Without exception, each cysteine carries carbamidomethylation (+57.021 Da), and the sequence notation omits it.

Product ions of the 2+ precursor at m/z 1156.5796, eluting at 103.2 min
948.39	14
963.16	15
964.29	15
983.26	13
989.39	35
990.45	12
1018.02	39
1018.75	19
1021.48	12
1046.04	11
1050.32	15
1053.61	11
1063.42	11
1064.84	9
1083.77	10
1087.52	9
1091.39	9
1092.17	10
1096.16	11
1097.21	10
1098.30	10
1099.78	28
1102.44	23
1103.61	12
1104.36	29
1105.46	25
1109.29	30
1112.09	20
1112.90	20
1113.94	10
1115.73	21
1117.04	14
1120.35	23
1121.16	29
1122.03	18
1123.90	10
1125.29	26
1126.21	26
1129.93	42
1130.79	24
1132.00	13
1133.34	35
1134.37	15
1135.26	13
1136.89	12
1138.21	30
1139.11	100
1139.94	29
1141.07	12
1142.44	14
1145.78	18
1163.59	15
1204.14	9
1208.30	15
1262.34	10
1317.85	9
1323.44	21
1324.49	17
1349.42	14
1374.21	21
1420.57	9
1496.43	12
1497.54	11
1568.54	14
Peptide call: ENALAFVAFSSADPGLQILDYA
How sure: 25%
Measured neutral mass: 2311.145 Da
Peak assignments: 963.16 b9; 989.39 y9; 990.45 y9 M+1; 1050.32 b10; 1104.36 y10; 1105.46 y10 M+1; 1120.35 b11-NH3; 1262.34 y12; 1323.44 b13; 1324.49 b13 M+1; 1349.42 y13; 1420.57 b14; 1496.43 y14; 1497.54 y14 M+1

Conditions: The protease here was trypsin. Tandem mass spectra were obtained by CID. Expect fragment mass errors of up to 0.5 m/z.